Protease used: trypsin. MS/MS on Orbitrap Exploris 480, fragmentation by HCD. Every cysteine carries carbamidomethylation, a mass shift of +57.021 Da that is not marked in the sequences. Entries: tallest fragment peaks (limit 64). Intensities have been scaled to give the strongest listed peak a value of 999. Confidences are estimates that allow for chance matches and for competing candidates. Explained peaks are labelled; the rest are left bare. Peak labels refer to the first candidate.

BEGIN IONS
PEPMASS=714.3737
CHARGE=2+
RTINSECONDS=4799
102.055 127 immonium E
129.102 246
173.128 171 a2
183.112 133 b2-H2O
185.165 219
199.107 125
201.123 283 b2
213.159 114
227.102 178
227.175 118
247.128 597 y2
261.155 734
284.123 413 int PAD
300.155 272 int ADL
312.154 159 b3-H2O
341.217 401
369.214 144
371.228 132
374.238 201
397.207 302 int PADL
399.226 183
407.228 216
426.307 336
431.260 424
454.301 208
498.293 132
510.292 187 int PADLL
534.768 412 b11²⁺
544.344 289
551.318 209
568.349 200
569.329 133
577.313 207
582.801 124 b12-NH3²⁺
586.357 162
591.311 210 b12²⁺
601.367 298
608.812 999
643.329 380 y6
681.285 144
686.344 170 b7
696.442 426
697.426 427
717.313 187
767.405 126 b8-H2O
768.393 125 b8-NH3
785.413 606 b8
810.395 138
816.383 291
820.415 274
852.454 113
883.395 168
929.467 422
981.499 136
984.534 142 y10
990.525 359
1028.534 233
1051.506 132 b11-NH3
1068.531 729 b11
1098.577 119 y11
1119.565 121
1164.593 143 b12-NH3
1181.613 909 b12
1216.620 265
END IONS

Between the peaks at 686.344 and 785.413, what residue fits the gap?
The step is 99.069; valine (V) has residue mass 99.068 and matches it.

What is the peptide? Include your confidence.
LSENGGKVPADLLD
How sure: 0.99
Probable second peptide in the scan: LVPEGIEGQVPYK, 2+, precursor 714.89. Ions: b2 at 213.159, y3 at 407.228, y7 at 820.415, y9 at 990.525, y10 at 1119.565, y11 at 1216.620